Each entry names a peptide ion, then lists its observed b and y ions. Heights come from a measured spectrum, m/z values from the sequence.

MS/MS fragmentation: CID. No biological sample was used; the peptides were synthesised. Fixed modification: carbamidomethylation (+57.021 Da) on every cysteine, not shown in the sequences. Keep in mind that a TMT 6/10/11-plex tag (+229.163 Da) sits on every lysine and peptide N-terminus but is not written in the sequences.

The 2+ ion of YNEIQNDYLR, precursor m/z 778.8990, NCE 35
	288.203[2] = y2
	340.672[1] = y5(2+)
	393.234[11] = b1
	451.266[78] = y3
	461.243[2] = y7(2+)
	507.276[10] = b2
	566.293[5] = y4
	636.319[42] = b3
	680.336[7] = y5
	749.403[30] = b4
	808.395[10] = y6
	877.462[21] = b5
	921.479[29] = y7
	991.505[10] = b6
	1050.521[8] = y8
	1106.532[100] = b7
	1164.564[24] = y9
	1269.595[17] = b8
	1382.679[14] = b9

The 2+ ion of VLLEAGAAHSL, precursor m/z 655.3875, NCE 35
	329.239[4] = b1
	356.193[11] = y3
	378.188[3] = y8(2+)
	427.230[4] = y4
	442.323[12] = b2
	498.267[1] = y5
	546.324[77] = b9(2+)
	555.289[12] = y6
	589.840[100] = b10(2+)
	626.326[6] = y7
	684.449[18] = b4
	755.486[10] = b5
	812.508[12] = b6
	868.452[2] = y9
	883.545[31] = b7
	954.582[79] = b8
	981.536[3] = y10

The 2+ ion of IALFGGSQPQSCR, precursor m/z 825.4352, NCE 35
	335.150[2] = y2
	343.254[42] = b1
	388.179[1] = y6(2+)
	414.291[68] = b2
	422.182[6] = y3
	527.375[72] = b3
	550.240[3] = y4
	562.251[2] = y10(2+)
	618.793[2] = y11(2+)
	647.293[62] = y5
	674.444[57] = b4
	731.465[26] = b5
	775.352[16] = y6
	788.487[18] = b6
	862.384[11] = y7
	875.519[17] = b7
	919.405[25] = y8
	976.427[89] = y9
	1003.577[62] = b8
	1123.495[100] = y10
	1228.689[11] = b10
	1236.579[49] = y11
	1307.616[90] = y12
	1315.721[4] = b11
	1475.751[7] = b12

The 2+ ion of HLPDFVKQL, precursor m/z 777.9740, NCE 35
	367.229[37] = b1
	480.313[47] = b2
	577.366[1] = b3
	594.863[2] = y8(2+)
	617.418[8] = y3
	648.397[18] = b7(2+)
	692.393[30] = b4
	712.427[33] = b8(2+)
	716.487[4] = y4
	839.461[3] = b5
	863.555[33] = y5
	938.530[5] = b6
	978.582[2] = y6
	1075.635[100] = y7
	1188.719[21] = y8

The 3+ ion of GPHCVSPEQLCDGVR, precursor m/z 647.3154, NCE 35
	261.155[14] = b3(2+)
	274.187[2] = y2
	287.192[6] = b1
	331.209[27] = y3
	341.171[73] = b4(2+)
	384.244[6] = b2
	390.705[50] = b5(2+)
	424.208[1] = y7(2+)
	434.221[89] = b6(2+)
	446.236[7] = y4
	482.747[4] = b7(2+)
	521.303[58] = b3
	537.256[100] = y9(2+)
	547.269[19] = b8(2+)
	580.772[35] = y10(2+)
	606.266[30] = y5
	611.298[35] = b9(2+)
	630.306[30] = y11(2+)
	667.840[9] = b10(2+)
	681.334[7] = b4
	710.321[10] = y12(2+)
	719.350[21] = y6
	747.855[2] = b11(2+)
	778.851[2] = y13(2+)
	780.402[20] = b5
	833.879[2] = b13(2+)
	847.409[16] = y7
	867.434[44] = b6
	883.414[10] = b14(2+)
	976.452[4] = y8
	1073.504[53] = y9
	1093.530[1] = b8
	1160.536[27] = y10
	1259.605[4] = y11

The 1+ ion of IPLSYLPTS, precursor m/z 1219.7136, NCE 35
	343.254[2] = b1
	417.234[1] = y4
	553.391[4] = b3
	640.423[9] = b4
	667.330[1] = y6
	780.414[1] = y7
	803.486[36] = b5
	877.467[23] = y8
	916.570[100] = b6
	1013.623[4] = b7
	1114.671[64] = b8

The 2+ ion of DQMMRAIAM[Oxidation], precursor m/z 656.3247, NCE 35
	237.090[3] = y2
	345.197[25] = b1
	350.174[1] = y3
	421.212[10] = y4
	446.223[17] = b5(2+)
	473.256[20] = b2
	481.741[10] = b6(2+)
	538.283[29] = b7(2+)
	573.802[100] = b8(2+)
	577.313[3] = y5
	604.296[7] = b3
	708.353[3] = y6
	735.337[5] = b4
	839.394[5] = y7
	891.438[2] = b5
	962.475[1] = b6
	967.452[18] = y8
	1075.559[7] = b7
	1146.596[5] = b8

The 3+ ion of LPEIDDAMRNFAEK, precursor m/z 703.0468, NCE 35
	343.254[17] = b1
	376.276[8] = y1
	505.318[4] = y2
	569.350[7] = b3
	576.355[7] = y3
	598.326[38] = y8(2+)
	635.837[5] = b9(2+)
	655.840[49] = y9(2+)
	682.434[11] = b4
	713.353[2] = y10(2+)
	723.424[4] = y4
	766.392[1] = b11(2+)
	769.895[14] = y11(2+)
	797.461[17] = b5
	834.417[1] = y12(2+)
	837.467[6] = y5
	866.432[7] = b13(2+)
	882.943[100] = y13(2+)
	912.488[22] = b6
	983.525[3] = b7
	1114.565[1] = b8

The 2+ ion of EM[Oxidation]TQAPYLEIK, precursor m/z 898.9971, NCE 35
	359.213[14] = b1
	376.276[31] = y1
	489.360[35] = y2
	506.248[6] = b2
	607.296[5] = b3
	618.402[22] = y3
	731.486[12] = y4
	735.354[24] = b4
	806.392[52] = b5
	991.603[100] = y6
	1062.640[35] = y7
	1066.508[7] = b7
	1179.592[10] = b8
	1190.698[12] = y8
	1291.746[13] = y9
	1308.634[23] = b9
	1421.718[18] = b10
	1438.781[6] = y10